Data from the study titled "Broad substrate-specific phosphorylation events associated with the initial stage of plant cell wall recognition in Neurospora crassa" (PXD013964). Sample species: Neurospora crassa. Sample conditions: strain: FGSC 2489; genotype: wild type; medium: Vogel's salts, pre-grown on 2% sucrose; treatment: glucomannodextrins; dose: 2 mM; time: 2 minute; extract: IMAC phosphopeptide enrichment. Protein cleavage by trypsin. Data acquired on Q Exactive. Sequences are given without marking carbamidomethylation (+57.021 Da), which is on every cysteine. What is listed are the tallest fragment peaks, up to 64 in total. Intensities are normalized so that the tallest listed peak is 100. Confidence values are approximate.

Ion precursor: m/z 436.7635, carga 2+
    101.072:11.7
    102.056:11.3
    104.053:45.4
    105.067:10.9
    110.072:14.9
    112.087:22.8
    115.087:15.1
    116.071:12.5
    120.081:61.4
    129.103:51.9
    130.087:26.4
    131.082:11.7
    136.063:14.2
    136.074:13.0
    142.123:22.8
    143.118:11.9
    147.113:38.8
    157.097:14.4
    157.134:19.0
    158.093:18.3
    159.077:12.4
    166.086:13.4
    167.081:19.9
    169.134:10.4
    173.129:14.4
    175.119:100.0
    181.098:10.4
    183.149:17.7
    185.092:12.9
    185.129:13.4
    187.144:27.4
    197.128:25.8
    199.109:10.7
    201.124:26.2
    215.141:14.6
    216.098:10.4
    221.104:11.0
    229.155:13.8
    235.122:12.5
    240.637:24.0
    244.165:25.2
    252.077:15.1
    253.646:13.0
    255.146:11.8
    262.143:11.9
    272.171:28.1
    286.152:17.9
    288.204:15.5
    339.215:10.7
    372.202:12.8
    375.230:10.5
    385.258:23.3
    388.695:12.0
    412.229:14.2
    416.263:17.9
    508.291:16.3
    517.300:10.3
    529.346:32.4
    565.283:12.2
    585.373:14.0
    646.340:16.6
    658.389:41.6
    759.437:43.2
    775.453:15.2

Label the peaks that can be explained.
175.119 [y1 +R]; 416.263 [y3 +LQ]; 529.346 [y4 +L]; 658.389 [y5 +E]; 759.437 [y6 +T]; 215.141 [b2 +IT]; 158.093 [y1-NH3]; 286.152 [y2-NH3]; 197.128 [b2-H2O]; 187.144 [a2]; 101.072 [imm(Q)]; 102.056 [imm(E)]; 112.087 [imm(R-NH3)]

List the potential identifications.
ITELLQR
P(correct): 99%
Alternatives: nothing close

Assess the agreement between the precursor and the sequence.
Calculated m/z 436.7636 implies an error of -0.3 ppm.

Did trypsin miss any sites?
None.